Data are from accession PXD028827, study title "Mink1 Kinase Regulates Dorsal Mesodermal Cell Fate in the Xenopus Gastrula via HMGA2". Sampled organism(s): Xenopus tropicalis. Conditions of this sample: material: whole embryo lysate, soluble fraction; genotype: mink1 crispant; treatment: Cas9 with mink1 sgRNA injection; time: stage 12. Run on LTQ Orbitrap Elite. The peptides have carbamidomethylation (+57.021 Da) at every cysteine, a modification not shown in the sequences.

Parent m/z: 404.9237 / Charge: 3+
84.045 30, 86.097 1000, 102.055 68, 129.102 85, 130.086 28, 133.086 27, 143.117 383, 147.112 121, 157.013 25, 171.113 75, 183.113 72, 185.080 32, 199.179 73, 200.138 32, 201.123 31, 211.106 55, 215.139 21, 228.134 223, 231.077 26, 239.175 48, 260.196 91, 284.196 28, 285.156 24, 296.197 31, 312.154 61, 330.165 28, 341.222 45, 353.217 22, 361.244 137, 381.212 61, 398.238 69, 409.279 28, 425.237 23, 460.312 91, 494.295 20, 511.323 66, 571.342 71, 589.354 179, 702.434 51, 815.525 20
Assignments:
m/z 86.097: L/I immonium
m/z 143.117: a2
m/z 228.134: internal-LN
m/z 589.354: y5
m/z 361.244: y3
m/z 147.112: y1
m/z 460.312: y4
m/z 260.196: y2
m/z 129.102: y1-H2O
m/z 171.113: b2
m/z 183.113: internal-VT-H2O
m/z 571.342: y5-H2O
m/z 398.238: b4
m/z 511.323: b5
m/z 381.212: b4-NH3
m/z 312.154: internal-Q(deam)VT-H2O
m/z 702.434: y6
m/z 341.222: internal-ILN
m/z 200.138: internal-LN-CO
m/z 201.123: internal-VT
m/z 130.086: y1-NH3
m/z 284.196: b3
m/z 330.165: internal-Q(deam)VT
m/z 215.139: internal-TL
m/z 815.525: y7
m/z 494.295: b5-NH3
Shortlist:
#1 GILNLLQ(deam)VTLK (99%)
Modifications: deamidation on Q7
Molecular formula: C56H101N13O16
Monoisotopic mass: 1211.7489 Da
Explained intensity: 86%
Residues the ladder does not order: G1-I2